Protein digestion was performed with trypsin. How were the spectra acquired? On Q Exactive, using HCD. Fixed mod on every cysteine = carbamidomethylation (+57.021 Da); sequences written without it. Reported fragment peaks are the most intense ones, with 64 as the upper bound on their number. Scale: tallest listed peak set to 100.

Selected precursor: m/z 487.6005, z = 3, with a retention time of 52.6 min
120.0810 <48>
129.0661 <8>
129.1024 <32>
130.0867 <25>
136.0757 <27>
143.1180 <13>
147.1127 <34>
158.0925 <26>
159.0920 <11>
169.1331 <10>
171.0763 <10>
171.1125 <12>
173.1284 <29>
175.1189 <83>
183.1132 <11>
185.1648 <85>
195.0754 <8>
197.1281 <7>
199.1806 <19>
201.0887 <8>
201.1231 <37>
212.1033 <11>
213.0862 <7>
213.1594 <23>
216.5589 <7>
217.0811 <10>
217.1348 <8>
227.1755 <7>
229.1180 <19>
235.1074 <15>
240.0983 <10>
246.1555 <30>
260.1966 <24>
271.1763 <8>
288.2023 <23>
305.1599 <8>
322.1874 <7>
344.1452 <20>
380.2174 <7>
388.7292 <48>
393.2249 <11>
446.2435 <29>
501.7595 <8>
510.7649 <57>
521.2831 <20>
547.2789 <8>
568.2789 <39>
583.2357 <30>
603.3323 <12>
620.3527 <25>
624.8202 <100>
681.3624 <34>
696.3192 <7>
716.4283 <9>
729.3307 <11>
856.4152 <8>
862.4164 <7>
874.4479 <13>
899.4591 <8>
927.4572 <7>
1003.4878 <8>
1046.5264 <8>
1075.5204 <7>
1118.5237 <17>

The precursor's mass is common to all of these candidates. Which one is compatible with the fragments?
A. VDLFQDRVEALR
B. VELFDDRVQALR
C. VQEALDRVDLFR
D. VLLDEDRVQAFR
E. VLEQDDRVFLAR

(D)
Tally of matched b and y ions: 4 for A, 4 for B, 3 for C, 12 for D and 6 for E.

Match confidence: firm, 99%
Peaks accounted for: y10(2+) = 624.8202; a2 = 185.1648; y1 = 175.1189; y8(2+) = 510.7649; imm F = 120.0810; y6(2+) = 388.7292; y9(2+) = 568.2789; int(LD-28) = 201.1231; y11(2+) = 681.3624; y7(2+) = 446.2435; y1-17 = 158.0925; y5 = 620.3527; b2 = 213.1594; y4 = 521.2831; int(LD) = 229.1180; int(LL-28) = 199.1806; y9-17 = 1118.5237; y7-17 = 874.4479; y3 = 393.2249; y8-17 = 1003.4878; y2-17 = 305.1599; y8-18(2+) = 501.7595; int(LL) = 227.1755; y2 = 322.1874; y6-17(2+) = 380.2174